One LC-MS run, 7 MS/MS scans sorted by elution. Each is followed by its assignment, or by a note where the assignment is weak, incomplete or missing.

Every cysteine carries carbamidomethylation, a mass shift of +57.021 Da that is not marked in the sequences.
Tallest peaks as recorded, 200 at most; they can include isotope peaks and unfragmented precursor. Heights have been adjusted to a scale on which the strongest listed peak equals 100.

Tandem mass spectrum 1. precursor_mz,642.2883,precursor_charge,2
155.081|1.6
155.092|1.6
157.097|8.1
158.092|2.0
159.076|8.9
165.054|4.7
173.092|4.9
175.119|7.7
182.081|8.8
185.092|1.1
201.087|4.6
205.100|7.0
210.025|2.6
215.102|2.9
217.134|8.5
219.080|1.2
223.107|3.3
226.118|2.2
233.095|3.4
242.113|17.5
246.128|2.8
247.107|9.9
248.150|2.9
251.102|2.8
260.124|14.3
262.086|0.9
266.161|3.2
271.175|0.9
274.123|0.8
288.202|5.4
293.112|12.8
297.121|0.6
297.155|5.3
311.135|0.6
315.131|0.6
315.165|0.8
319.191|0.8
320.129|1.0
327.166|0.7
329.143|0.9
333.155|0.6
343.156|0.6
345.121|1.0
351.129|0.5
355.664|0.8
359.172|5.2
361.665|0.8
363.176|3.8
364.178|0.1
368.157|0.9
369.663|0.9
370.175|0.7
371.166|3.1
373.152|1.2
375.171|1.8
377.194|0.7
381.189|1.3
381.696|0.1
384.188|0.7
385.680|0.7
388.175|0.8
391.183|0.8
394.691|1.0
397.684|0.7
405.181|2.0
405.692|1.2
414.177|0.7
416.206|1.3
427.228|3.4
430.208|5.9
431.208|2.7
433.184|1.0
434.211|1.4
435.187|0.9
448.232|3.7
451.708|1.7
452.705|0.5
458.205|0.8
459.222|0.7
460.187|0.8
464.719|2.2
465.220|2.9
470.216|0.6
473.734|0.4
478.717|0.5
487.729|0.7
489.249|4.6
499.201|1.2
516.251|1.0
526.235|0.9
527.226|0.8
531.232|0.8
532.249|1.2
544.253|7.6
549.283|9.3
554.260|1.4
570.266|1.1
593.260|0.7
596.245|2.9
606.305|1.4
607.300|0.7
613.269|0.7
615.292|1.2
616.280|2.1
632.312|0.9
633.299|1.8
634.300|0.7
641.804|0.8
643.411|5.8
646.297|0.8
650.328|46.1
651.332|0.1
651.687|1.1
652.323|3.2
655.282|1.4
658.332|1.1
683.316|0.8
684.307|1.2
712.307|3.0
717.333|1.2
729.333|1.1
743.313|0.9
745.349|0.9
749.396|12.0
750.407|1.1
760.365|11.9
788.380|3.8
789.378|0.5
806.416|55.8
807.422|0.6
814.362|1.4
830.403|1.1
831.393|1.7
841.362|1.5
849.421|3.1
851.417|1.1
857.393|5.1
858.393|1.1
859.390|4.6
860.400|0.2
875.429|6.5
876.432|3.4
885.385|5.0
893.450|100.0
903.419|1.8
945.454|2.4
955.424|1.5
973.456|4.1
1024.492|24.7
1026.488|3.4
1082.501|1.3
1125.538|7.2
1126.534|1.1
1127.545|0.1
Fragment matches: y1 +Y = 182.081 | b2 +HK = 266.161 | b3 +D = 381.189 | b4 +Y = 544.253 | b6 +PF = 788.380 | b6++ = 394.691 | b7++ +N = 451.708 | b8 +A = 973.456 | y2-H2O = 293.112 | b2-H2O = 248.150 | b3-H2O = 363.176 | b4-H2O = 526.235 | b4-NH3 = 527.226 | b6-H2O++ = 385.680 | b7-NH3 = 885.385 | b8-NH3++ = 478.717 | a8 = 945.454 | b3-H2O isotope = 364.178 | b6 isotope = 789.378
Peptide: HKDYPFNAEY
Posterior probability: 85%
Mass error: +0.2 ppm | Explained intensity: 10% | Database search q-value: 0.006 | Precursor neutral mass: 1282.562 Da

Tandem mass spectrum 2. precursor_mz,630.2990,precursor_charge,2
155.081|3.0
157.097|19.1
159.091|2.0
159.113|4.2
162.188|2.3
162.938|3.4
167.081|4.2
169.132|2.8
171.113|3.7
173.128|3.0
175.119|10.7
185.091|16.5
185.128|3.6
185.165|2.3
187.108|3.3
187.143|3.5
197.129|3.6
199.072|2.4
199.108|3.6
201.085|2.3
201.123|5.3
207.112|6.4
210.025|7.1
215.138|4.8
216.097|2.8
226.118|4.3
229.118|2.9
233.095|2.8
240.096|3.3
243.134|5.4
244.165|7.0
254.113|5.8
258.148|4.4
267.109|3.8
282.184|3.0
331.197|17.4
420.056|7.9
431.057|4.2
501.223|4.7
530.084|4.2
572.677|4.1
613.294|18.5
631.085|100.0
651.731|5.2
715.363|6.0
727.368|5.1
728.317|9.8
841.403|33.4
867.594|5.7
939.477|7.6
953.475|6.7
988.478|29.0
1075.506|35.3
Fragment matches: y5 = 613.294 | y6 +D = 728.317 | y7 +L = 841.403 | y8 +F = 988.478 | y9 +S = 1075.506 | b2 +SP = 185.091 | b2-H2O = 167.081 | b3-H2O = 254.113 | a2 = 157.097 | int(LD-CO) = 201.123 | int(LD) = 229.118
Peptide: SPSFLDRYTSS
Posterior probability: 85%
Mass error: +0.4 ppm | Explained intensity: 38% | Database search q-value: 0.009 | Precursor neutral mass: 1258.583 Da

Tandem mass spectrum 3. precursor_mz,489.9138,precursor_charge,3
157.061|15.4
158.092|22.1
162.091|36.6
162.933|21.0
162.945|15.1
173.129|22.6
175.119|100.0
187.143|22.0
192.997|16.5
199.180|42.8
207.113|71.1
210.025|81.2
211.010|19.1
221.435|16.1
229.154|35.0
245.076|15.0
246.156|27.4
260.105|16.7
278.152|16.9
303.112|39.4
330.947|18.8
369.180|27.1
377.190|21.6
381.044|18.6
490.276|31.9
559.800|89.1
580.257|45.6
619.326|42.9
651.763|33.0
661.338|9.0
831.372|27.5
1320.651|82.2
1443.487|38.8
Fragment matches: y1 +R = 175.119 | y2 +A = 246.156 | y3 +M = 377.190 | y5 +EI = 619.326 | y9++ = 559.800 | y11 +SD = 1320.651 | y1-NH3 = 158.092 | a2 = 207.113 | int(DE) = 245.076
Peptide: FSDETLREIMAR
Posterior probability: 85%
Mass error: +0.5 ppm | Explained intensity: 41% | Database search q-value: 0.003 | Precursor neutral mass: 1466.720 Da

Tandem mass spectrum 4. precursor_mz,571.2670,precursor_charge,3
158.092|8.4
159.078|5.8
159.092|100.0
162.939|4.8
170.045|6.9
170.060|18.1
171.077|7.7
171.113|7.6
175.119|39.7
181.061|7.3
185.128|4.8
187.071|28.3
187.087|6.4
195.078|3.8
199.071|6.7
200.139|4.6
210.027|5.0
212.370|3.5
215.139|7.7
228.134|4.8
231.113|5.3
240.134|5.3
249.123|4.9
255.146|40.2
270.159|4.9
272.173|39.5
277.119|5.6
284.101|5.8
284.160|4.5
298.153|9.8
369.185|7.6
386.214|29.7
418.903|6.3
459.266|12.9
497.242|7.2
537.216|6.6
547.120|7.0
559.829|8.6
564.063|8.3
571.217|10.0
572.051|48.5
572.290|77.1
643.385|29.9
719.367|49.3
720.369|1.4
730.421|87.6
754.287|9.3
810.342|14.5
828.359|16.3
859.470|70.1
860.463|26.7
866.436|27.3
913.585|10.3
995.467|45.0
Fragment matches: y1 +R = 175.119 | y2 +P = 272.173 | y3 +N = 386.214 | y5 +FW = 719.367 | y6 +F = 866.436 | y7 +E = 995.467 | y1-NH3 = 158.092 | y2-NH3 = 255.146 | y3-NH3 = 369.185 | b2-H2O = 199.071 | b7-H2O = 828.359 | int(GE-CO) = 159.078 | int(GE) = 187.071 | int(EF-CO) = 249.123 | int(EF) = 277.119 | imm W = 159.092 | y5 isotope = 720.369
Peptide: ESGEWKEFFWNPR
Posterior probability: 95%
Mass error: +0.1 ppm | Explained intensity: 44% | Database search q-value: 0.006 | Precursor neutral mass: 1710.779 Da

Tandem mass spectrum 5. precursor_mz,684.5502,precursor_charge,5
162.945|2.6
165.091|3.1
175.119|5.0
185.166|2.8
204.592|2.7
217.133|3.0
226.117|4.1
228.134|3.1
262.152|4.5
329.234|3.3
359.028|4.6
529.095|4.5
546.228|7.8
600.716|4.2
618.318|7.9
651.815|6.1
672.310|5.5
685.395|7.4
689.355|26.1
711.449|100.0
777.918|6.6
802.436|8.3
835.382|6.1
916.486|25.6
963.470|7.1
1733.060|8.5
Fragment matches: y1 +R = 175.119 | y2 +S = 262.152 | y5 +ENI = 618.318 | y6 +A = 689.355 | y7 +L = 802.436 | y8 +N = 916.486
Peptide: APCEFHLKDFNVGGYIQAVLDKNLAENISR
Posterior probability: 60%
Precursor neutral mass: 3417.715 Da

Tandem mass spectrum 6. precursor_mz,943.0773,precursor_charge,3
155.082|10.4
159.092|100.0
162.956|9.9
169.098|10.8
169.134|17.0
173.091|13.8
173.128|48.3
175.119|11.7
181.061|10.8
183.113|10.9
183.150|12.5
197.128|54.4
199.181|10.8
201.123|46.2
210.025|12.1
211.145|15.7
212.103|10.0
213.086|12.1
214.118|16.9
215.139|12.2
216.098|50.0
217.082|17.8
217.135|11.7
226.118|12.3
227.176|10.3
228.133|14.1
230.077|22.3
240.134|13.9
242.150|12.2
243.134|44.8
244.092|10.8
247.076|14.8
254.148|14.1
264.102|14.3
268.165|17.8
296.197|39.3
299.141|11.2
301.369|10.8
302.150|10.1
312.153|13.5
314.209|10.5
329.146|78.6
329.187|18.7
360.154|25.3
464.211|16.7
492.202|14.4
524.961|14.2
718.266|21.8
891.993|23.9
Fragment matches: none
Peptide: no confident match
Precursor neutral mass: 2826.210 Da

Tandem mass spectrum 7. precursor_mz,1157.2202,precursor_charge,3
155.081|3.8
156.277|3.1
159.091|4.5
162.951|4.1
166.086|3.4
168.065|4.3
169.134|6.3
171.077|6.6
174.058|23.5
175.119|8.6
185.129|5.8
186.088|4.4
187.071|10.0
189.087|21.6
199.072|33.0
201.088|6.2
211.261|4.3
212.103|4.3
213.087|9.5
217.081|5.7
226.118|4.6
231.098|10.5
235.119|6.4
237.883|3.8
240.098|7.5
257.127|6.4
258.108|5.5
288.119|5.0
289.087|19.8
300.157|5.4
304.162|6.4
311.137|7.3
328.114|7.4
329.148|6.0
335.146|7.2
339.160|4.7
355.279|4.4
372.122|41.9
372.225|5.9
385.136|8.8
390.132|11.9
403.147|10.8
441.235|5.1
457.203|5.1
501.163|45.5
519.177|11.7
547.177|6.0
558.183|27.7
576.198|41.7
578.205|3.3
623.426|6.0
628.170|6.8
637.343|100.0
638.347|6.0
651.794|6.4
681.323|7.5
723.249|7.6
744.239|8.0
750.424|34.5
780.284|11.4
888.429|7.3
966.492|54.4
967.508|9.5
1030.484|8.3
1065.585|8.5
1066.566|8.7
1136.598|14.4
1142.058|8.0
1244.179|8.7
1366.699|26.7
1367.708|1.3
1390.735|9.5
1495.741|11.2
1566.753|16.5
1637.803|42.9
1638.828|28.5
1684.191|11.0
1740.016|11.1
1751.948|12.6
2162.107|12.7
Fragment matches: y1 +R = 175.119 | y2 +E = 304.162 | y5 +PHV = 637.343 | y6 +L = 750.424 | y8 +SE = 966.492 | y9 +V = 1065.585 | y10 +A = 1136.598 | y12 +TE = 1366.699 | y13 +E = 1495.741 | y14 +A = 1566.753 | y15 +A = 1637.803 | b1 +[Acetyl]-M = 174.058 | b2 +D = 289.087 | b3 +T = 390.132 | b4 +E = 519.177 | b5 +G = 576.198 | b7 +FG = 780.284 | b3-H2O = 372.122 | b4-H2O = 501.163 | b5-H2O = 558.183 | int(LA) = 185.129 | int(EG) = 187.071 | int(DT-CO) = 189.087 | int(DT-H2O) = 199.072 | int(AE) = 201.088 | int(TE-H2O) = 213.087 | int(DT) = 217.081 | int(TE) = 231.098 | int(PH) = 235.119 | int(EQ-H2O) = 240.098 | int(QQ) = 257.127 | int(EQ) = 258.108 | int(TEG) = 288.119 | int(GEL) = 300.157 | int(QAE-H2O) = 311.137 | int(QAE) = 329.148 | int(DTEG) = 403.147 | int(QQAE) = 457.203 | y5 isotope = 638.347 | y12 isotope = 1367.708
Peptide: [Acetyl]-MDTEGFGELLQQAEQLAAETEAVSELPHVER
Posterior probability: 99%
Mass error: +0.9 ppm | Explained intensity: 72% | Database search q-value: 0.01 | Precursor neutral mass: 3468.639 Da

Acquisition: Sample conditions: organism: Carassius carassius. Proteins were cut into peptides with trypsin. Spectra from Q Exactive.